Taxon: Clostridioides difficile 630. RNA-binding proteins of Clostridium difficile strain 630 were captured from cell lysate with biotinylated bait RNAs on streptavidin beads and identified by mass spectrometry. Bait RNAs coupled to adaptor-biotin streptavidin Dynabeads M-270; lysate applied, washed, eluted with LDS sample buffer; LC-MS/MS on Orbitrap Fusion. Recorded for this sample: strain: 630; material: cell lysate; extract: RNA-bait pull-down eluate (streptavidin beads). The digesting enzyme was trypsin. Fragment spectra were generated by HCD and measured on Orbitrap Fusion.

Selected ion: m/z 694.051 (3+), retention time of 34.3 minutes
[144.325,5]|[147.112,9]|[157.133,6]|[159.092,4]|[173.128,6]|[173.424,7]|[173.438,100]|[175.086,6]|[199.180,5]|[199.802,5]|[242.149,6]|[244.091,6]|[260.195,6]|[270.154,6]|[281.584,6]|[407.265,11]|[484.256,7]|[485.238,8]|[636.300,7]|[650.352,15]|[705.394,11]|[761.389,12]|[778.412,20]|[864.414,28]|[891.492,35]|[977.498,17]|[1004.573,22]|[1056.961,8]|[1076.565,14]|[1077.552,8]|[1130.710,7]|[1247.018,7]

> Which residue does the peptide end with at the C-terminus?
Lysine (K)

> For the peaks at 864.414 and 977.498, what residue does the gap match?
The gap is 113.084, which matches leucine or isoleucine (L/I), residue mass 113.084.

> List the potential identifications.
IDKAYSGEIVILQNEFLK (prob. 0.99)

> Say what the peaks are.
{"147.112": "y(1)", "242.149": "int LQ", "244.091": "int NE", "260.195": "y(2)", "407.265": "y(3)", "485.238": "int LQNE", "650.352": "y(5)", "761.389": "y(6)-NH3", "778.412": "y(6)", "864.414": "b(8)", "891.492": "y(7)", "977.498": "b(9)", "1004.573": "y(8)", "1076.565": "b(10)"}

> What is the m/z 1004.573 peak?
m/z 1004.573 is assigned as y(8), that is, the last 8 residues (ILQNEFLK), charge 1+.

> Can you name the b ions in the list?
b8, b9 and b10.

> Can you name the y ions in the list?
y1, y2, y3, y5, y6, y7 and y8.

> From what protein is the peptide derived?
Tetracycline resistance protein Tn5397 (tetM, Q188V1), residues 305 to 322.